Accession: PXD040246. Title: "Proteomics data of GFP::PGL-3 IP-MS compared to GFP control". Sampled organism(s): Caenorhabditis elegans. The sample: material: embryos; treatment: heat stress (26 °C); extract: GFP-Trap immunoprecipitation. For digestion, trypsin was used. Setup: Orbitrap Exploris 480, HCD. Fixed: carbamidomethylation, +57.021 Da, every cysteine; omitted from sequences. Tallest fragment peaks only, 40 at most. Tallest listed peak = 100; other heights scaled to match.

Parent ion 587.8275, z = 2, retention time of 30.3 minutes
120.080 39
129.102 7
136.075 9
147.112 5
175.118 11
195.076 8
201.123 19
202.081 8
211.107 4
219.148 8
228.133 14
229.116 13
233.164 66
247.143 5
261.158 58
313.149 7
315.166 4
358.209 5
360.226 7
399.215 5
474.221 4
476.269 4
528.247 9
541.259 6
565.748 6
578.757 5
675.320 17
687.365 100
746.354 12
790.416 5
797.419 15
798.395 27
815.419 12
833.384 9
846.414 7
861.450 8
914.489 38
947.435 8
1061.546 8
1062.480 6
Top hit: LFVQPNTVEK (99%)
Formula: C54H87N13O16 | Calculated mass: 1173.6394 Da | Cleavages seen: 5 of 9 | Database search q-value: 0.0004 | Taxon: Caenorhabditis elegans | Observed mass: 1173.640 Da | Stretches of unproven order: L1-F2, P5-N6, T7-E9
Peak identities: immonium F = 120.080; y1-H2O = 129.102; y1 = 147.112; internal TV = 201.123; internal VE-H2O = 211.107; internal FV-CO = 219.148; internal VQ = 228.133; internal VE = 229.116; a2 = 233.164; internal FV = 247.143; b2 = 261.158; internal PNT = 313.149; internal NTV = 315.166; b3 = 360.226; y4 = 476.269; internal PNTVE = 541.259; y6 = 687.365; y7-NH3 = 798.395; y7 = 815.419; y8 = 914.489